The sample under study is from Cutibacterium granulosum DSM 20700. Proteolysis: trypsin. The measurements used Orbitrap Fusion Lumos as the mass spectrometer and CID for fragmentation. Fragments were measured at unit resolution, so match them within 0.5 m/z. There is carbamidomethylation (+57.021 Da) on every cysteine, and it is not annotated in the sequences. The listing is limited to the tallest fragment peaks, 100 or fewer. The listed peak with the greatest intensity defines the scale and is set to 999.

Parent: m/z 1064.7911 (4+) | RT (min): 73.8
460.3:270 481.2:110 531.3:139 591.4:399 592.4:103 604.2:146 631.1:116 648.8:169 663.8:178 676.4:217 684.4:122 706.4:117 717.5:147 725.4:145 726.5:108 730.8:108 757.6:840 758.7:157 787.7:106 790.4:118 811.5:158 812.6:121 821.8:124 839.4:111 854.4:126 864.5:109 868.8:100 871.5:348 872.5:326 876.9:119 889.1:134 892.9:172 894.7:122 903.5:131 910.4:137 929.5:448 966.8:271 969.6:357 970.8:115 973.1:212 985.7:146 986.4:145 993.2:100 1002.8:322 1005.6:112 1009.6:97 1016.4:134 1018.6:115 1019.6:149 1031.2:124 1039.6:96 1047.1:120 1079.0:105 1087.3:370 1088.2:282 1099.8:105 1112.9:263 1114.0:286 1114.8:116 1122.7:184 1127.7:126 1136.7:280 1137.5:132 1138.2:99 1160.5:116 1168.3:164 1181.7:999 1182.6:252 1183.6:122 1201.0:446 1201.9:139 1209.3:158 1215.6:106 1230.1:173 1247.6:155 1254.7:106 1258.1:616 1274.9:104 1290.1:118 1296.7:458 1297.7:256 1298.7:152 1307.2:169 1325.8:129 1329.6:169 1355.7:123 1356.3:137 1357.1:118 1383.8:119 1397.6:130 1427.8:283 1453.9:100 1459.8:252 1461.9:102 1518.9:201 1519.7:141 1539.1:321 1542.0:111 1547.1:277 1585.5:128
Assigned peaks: y4 at 460.3; y5 at 531.3; y7 at 757.6; y8 at 871.5; y9 at 985.7; y11 at 1181.7; y11++ at 591.4; y12 at 1296.7; y13 at 1459.8; y17++ at 929.5; b5 at 604.2; b9 at 1019.6; b11 at 1247.6; b18++ at 966.8; b21++ at 1087.3; b22++ at 1136.7; b23++ at 1201.0; b24++ at 1258.1; y21++ or b22-H2O++ at 1127.7; y7 M+1 at 758.7; y11 M+1 at 1182.6; y12 M+1 at 1297.7
Best match: HYFGVTADKLDLGQAAMLAGLVQNPVSYDPVNNPEAAITR
Match probability: 0.99
Other candidates: nothing close
PTMs: none | Precursor mass error: -0.4 ppm | Cleavages seen: 16 of 39 | Measured neutral mass: 4255.135 Da | Order not shown by the fragments: H1-V5, T6-K9, L10-D11, L12-L18, A19-L21, P25-S27, P30-V31, P34-E35, A37-R40